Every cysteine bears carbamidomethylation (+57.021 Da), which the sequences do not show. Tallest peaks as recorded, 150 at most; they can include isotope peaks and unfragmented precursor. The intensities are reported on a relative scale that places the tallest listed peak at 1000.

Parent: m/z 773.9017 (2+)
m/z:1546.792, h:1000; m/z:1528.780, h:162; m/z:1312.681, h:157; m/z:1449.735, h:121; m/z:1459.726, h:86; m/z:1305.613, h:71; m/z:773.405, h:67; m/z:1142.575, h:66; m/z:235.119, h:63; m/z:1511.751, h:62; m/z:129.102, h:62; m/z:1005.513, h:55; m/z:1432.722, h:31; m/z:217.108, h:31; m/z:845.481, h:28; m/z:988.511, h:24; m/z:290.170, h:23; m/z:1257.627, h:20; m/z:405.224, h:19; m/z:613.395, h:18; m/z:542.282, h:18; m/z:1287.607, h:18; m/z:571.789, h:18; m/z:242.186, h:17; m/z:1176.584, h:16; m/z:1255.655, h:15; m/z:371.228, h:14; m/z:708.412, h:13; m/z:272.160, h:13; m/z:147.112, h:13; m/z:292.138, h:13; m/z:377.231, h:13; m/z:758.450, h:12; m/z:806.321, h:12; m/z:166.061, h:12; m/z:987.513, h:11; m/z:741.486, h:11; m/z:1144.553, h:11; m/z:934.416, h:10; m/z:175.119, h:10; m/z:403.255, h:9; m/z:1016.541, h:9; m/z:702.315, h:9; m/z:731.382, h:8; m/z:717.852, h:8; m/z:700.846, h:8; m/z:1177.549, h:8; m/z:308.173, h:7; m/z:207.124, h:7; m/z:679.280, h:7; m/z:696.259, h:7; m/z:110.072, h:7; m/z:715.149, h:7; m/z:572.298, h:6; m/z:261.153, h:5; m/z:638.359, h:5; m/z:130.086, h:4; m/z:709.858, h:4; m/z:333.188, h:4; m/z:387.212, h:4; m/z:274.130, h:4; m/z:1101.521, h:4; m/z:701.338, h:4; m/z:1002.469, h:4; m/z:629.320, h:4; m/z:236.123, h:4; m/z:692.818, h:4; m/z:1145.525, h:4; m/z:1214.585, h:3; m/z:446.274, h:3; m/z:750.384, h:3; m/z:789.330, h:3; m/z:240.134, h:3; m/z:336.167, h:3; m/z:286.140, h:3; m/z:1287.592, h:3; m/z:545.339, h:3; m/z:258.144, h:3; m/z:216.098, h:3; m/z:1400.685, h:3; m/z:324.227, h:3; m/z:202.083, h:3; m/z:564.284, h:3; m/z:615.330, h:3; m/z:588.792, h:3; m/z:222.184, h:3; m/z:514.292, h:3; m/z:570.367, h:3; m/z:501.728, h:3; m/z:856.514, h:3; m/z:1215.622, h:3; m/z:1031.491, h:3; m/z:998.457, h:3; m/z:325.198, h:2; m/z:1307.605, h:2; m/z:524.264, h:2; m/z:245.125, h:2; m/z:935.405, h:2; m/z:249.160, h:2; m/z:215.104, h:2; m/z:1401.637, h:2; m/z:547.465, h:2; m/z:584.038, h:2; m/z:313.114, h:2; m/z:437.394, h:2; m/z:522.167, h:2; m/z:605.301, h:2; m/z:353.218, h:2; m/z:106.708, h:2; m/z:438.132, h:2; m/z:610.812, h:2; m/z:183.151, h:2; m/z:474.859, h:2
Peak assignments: 175.119: y1 | 333.188: y3 | 446.274: y4 | 545.339: y5 | 758.450: y8 | 845.481: y9 | 1005.513: y10 | 1142.575: y11 | 571.789: y11^2 | 1255.655: y12 | 1312.681: y13 | 1449.735: y14 | 235.119: b2 | 292.138: b3 | 405.224: b4 | 542.282: b5 | 702.315: b6 | 501.728: b10^2 | 1101.521: b11 | 245.125: y2-17 | 217.108: b2-18 | 274.130: b3-18 | 387.212: b4-18 | 207.124: a2 | 377.231: a4 | 514.292: a5 | 1546.792: precursor | 202.083: internal SGG | 272.160: internal LAS | 308.173: internal HGL | 371.228: internal VLAS | 110.072: immonium H | 236.123: b2 13C
Suggested sequence: PHGLHCSGGVVLASR
Match confidence: 99%
Modified residues: only the fixed ones; Molecular formula: C65H107N23O19S; Calculated mass: 1545.7834 Da; Mass error: +3.5 ppm; Neutral mass: 1545.789 Da; Order not fixed by the main ion series: G8-V10, A13-S14

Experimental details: In terms of species, the sample is from Arabidopsis thaliana. Conditions of this sample: strain: Col-0; material: root; treatment: biotin 150 µM, 1 h; extract: streptavidin pull-down of biotinylated proteins. Enzyme used for proteolysis: trypsin. The data come from Q Exactive HF. Fragment peaks have been charge-reduced to 1+ wherever their charge could be determined.